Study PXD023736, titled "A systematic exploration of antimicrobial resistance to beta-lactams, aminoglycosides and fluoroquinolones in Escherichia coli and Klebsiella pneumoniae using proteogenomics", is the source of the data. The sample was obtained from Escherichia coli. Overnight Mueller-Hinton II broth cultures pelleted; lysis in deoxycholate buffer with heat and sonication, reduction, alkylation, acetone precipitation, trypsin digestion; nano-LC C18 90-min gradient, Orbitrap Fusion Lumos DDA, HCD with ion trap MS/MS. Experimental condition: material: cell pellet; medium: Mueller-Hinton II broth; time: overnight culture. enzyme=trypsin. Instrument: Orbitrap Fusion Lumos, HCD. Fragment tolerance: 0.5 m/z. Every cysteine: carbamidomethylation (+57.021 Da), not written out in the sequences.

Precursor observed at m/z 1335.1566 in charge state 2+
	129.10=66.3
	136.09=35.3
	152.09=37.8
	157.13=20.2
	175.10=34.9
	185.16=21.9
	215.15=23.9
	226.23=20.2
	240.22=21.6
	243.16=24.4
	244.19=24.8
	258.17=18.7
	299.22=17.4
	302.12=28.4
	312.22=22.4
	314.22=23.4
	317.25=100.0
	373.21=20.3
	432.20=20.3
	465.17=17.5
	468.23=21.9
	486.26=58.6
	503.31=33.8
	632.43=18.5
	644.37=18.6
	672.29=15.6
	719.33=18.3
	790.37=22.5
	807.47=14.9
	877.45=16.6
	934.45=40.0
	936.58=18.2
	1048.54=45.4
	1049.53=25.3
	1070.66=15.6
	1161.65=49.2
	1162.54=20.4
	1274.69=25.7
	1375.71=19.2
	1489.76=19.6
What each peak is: 175.10 (y1), 317.25 (y3), 432.20 (y4), 503.31 (y5), 632.43 (y6), 719.33 (y7), 790.37 (y8), 877.45 (y9), 934.45 (y10), 1048.54 (y11), 1161.65 (y12), 1274.69 (y13), 1375.71 (y14), 1489.76 (y15), 243.16 (b2), 486.26 (b4), 672.29 (b5), 936.58 (b7), 1049.53 (b8), 157.13 (y1-H2O), 299.22 (y3-H2O), 468.23 (b4-H2O), 215.15 (a2), 644.37 (a5), 807.47 (a6), 136.09 (immonium Y)
Candidate: IEKDWYTLMNTIINGSASEADAAR (confidence 0.90)
PTMs: none
Elemental formula: C115H181N31O40S
Calculated mass: 2668.2803 Da
Cleavages seen: 19 of 23
Protein match: Stringent starvation protein A (sspA, P0ACA5)
Neutral mass: 2668.299 Da
Order taken from the database: I1-E2, K3-D4, Y6-T7